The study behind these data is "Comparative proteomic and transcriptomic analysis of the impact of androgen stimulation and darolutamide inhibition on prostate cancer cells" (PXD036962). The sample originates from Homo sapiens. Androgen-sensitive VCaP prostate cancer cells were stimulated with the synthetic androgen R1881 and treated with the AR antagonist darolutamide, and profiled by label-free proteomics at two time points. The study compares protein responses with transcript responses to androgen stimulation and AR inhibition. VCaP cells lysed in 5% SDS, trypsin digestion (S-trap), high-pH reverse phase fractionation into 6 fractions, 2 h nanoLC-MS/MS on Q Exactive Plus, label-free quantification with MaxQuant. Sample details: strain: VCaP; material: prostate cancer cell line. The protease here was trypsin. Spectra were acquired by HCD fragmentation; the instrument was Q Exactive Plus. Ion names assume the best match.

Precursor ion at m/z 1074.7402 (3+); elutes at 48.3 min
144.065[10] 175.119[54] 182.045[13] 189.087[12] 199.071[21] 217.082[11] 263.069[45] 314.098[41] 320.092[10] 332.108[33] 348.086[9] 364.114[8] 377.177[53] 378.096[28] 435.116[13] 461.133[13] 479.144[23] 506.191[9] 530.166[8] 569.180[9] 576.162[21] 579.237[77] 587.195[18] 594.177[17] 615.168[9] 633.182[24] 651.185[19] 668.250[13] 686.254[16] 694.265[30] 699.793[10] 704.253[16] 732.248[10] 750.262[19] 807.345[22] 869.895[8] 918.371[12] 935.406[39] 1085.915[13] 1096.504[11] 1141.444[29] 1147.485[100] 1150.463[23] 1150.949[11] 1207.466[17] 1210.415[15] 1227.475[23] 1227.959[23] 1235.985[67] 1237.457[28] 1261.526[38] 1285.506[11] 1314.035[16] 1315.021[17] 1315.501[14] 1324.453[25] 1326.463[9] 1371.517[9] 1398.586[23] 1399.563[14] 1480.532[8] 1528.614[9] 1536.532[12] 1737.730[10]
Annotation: {"175.119": "y1", "189.087": "a2", "199.071": "b2-H2O", "217.082": "b2", "263.069": "int. DM(+15.99)", "314.098": "b3-H2O", "320.092": "int. M(+15.99)DG", "332.108": "b3", "377.177": "y3", "378.096": "int. DM(+15.99)D", "435.116": "int. DM(+15.99)DG", "461.133": "b4-H2O", "479.144": "b4", "576.162": "b5-H2O", "579.237": "y5", "587.195": "b6-CH4SO", "633.182": "b6-H2O", "694.265": "y6", "699.793": "y12++", "732.248": "b7-H2O", "750.262": "b7", "807.345": "y7", "918.371": "y8-NH3", "935.406": "y8", "1147.485": "y10", "1150.949": "y20++", "1261.526": "y11", "1315.021": "y24++", "1398.586": "y12"}
Likeliest peptide: DTDM(+15.99)DGVGDQCDNCPLEHNPDQLDSDSDR
How sure: 0.99
Chemical formula: C123H188N38O58S3; Calculated monoisotopic mass: 3221.2092 Da; Precursor error: -3.2 ppm; Share of listed intensity explained: 60%; Bonds covered: 15 of 28; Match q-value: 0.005; Species: Homo sapiens; Measured neutral mass: 3221.199 Da; Stretches of unproven order: D1-T2, G6-V7, G8-D9, Q10-E17, P20-D21, S25-D26, S27-D28